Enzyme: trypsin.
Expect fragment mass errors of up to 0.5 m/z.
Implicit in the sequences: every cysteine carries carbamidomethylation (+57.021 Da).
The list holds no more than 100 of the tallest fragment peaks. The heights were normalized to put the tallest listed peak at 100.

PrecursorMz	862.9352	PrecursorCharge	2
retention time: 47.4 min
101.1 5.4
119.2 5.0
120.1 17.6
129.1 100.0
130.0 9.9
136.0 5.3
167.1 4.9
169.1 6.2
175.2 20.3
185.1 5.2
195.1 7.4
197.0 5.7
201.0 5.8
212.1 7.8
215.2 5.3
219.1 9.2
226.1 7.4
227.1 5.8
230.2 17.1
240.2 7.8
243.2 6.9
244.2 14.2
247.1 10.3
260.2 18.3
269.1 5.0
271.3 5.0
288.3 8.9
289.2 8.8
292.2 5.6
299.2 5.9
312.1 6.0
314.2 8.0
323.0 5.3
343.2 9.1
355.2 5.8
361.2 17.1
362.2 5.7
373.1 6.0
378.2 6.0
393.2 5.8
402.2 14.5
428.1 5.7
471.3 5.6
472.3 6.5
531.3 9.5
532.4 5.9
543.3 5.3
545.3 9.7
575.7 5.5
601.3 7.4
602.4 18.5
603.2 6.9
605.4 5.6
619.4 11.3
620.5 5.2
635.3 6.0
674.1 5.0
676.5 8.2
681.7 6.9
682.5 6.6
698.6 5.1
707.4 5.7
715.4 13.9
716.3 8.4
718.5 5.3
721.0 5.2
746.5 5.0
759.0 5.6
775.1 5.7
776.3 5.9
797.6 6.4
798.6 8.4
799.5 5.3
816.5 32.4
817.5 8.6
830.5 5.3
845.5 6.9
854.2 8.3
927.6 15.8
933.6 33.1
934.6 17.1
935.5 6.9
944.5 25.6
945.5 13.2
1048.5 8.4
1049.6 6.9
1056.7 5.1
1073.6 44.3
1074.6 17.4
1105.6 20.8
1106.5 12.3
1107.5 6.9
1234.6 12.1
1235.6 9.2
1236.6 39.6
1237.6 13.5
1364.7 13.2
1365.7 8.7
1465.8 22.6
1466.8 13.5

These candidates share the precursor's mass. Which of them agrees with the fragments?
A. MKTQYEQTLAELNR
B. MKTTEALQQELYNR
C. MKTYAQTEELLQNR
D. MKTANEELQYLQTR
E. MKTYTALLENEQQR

The answer is A.

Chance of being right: 99%
Marked peaks:
136.0  immonium Y
175.2  y1
243.2  b2-NH3
260.2  b2
289.2  y2
343.2  b3-H2O
361.2  b3
362.2  b3+i
402.2  y3
471.3  b4-H2O
472.3  b4-NH3
531.3  y4
602.4  y5
603.2  y5+i
635.3  b5-NH3
715.4  y6
716.3  y6+i
797.6  y13²⁺
798.6  y7-H2O
816.5  y7
817.5  y7+i
854.2  p-H2O²⁺
927.6  y8-NH3
944.5  y8
945.5  y8+i
1073.6  y9
1074.6  y9+i
1105.6  b9-H2O
1236.6  y10
1237.6  y10+i
1364.7  y11
1365.7  y11+i
1465.8  y12
1466.8  y12+i